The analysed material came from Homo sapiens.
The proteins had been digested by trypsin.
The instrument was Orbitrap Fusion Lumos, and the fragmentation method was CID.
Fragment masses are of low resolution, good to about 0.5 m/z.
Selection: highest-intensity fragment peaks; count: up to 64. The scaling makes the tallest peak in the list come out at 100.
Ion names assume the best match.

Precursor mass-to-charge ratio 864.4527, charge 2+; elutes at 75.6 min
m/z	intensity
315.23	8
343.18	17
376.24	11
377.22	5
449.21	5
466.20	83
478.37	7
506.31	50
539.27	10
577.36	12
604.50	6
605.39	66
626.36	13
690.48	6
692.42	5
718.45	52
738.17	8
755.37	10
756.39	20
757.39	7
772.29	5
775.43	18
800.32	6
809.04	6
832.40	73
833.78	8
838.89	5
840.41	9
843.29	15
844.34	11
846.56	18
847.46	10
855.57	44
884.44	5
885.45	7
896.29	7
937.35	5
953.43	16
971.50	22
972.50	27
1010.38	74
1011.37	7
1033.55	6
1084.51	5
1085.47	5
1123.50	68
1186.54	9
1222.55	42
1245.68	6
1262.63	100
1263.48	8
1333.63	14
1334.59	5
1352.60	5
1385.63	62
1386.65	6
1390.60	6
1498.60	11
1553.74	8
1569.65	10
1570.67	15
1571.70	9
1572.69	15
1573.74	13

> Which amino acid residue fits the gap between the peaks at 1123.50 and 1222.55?
The gap amounts to 99.05; the matching residue is valine (V) at residue mass 99.07.

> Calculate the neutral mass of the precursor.
Subtract 1.00728 from the m/z and multiply the result by 2: 1726.891 Da.

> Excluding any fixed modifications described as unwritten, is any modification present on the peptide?
Modified: yes (a TMT 6/10/11-plex tag on the N-terminus).

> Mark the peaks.
m/z 466.20: y4
m/z 896.29: y8
m/z 953.43: y9
m/z 1010.38: y10
m/z 1123.50: y11
m/z 1222.55: y12
m/z 1385.63: y13
m/z 343.18: b1
m/z 506.31: b2
m/z 605.39: b3
m/z 718.45: b4
m/z 775.43: b5
m/z 832.40: b6
m/z 1033.55: b8
m/z 1262.63: b10
m/z 1333.63: b11
m/z 1390.60: b12
m/z 1553.74: b13
m/z 449.21: y4-NH3
m/z 1245.68: b10-NH3
m/z 315.23: a1
m/z 478.37: a2
m/z 577.36: a3
m/z 690.48: a4
m/z 855.57: precursor-H2O(2+)
m/z 1011.37: y10 isotope
m/z 1263.48: b10 isotope
m/z 1334.59: b11 isotope
m/z 1386.65: y13 isotope

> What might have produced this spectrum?
(tmt)-LYVIGGSNNDAGYR
Estimated probability: 99%

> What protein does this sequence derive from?
Kelch-like protein 22 (KLHL22, Q53GT1), residues 495 to 508.

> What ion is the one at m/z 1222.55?
Ion: y12. m/z: 1222.55. Corresponds to the last 12 residues (VIGGSNNDAGYR), charge 1+.

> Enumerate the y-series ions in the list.
y4, y8, y9, y10, y11, y12 and y13.